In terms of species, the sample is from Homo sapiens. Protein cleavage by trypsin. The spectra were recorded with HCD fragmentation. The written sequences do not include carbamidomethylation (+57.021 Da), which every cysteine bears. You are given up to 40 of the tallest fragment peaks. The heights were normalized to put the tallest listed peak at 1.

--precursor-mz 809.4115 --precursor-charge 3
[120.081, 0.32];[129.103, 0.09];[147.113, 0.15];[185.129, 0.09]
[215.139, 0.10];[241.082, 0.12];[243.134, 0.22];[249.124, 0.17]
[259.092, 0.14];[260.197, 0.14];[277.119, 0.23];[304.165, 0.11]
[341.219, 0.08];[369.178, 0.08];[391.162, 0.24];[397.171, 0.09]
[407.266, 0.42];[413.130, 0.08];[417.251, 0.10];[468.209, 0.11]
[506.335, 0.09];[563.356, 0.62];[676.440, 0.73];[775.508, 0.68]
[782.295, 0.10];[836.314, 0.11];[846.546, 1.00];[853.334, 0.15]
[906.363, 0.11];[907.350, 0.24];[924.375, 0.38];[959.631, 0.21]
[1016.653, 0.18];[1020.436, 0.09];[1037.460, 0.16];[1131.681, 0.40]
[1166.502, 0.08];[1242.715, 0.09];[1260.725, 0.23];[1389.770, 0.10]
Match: FENFEDAALEEN[Deamidated]GLAVIGVFLK
How sure: near certain
Next best: none
Molecular formula: C112H168N24O36
Monoisotopic mass: 2425.2053 Da
Error: +3.0 ppm
Cleavages seen: 18 of 21
Neutral mass: 2425.213 Da
Stretches of unproven order: F1-E2, F4-D6
Fragment annotation: [(120.081, "Imm-F"), (129.103, "y1-H2O"), (147.113, "y1"), (185.129, "internal AL"), (215.139, "internal LE-CO"), (241.082, "internal EE-H2O"), (243.134, "internal LE"), (249.124, "a2"), (259.092, "internal EE"), (260.197, "y2"), (277.119, "b2"), (304.165, "internal GVF"), (341.219, "internal GLAV"), (391.162, "b3"), (407.266, "y3"), (417.251, "internal IGVF"), (506.335, "y4"), (563.356, "y5"), (676.440, "y6"), (775.508, "y7"), (782.295, "b6"), (836.314, "b7-NH3"), (846.546, "y8"), (853.334, "b7"), (906.363, "b8-H2O"), (907.350, "b8-NH3"), (924.375, "b8"), (959.631, "y9"), (1016.653, "y10"), (1020.436, "b9-NH3"), (1037.460, "b9"), (1131.681, "y11"), (1166.502, "b10"), (1242.715, "y12-H2O"), (1260.725, "y12"), (1389.770, "y13")]